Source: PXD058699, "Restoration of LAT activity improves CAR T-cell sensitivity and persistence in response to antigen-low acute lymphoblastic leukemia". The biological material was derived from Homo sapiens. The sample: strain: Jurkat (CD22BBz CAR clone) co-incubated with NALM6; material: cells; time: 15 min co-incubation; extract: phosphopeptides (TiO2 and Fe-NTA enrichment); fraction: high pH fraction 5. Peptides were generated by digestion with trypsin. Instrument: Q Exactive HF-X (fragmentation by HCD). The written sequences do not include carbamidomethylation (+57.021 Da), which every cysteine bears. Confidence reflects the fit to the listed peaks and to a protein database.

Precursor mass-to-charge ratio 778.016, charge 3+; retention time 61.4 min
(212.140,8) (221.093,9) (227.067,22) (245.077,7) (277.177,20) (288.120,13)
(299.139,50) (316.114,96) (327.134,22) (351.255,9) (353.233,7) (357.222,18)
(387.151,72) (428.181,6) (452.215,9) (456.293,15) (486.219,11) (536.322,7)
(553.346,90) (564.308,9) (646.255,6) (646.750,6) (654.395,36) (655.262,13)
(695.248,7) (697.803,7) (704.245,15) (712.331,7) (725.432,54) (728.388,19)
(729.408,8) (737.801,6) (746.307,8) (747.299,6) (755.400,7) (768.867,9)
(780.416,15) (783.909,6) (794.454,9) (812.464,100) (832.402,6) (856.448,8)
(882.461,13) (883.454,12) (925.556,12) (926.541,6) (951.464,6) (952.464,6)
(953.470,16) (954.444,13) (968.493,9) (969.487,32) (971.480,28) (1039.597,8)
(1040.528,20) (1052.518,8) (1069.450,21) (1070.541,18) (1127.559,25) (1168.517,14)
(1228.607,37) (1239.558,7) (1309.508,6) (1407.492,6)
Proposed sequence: YGTM[+15.9949]AEGRS[+79.9663]EDNLSATPPALR
Estimated probability: 98%
PTMs: oxidation on M4 and phosphorylation on S9
Share of listed intensity explained: 36%
Bonds covered: 9 of 20
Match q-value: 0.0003
Protein match: GTPase IMAP family member 5 (GIMAP5, Q96F15)
Position in protein: 9-29
Assigned peaks:
b2+	221.093
y5++	277.177
y4+	456.293
y5-NH3+	536.322
y5+	553.346
y6+	654.395
b12-H3PO4++	655.262
b12-H2O++	695.248
b12++	704.245
y7+	725.432
y8-H2O+	794.454
y8+	812.464
y15++	832.402
y17-H3PO4++	883.454
y9+	925.556
y10+	1039.597
b12-H3PO4+	1309.508
b12+	1407.492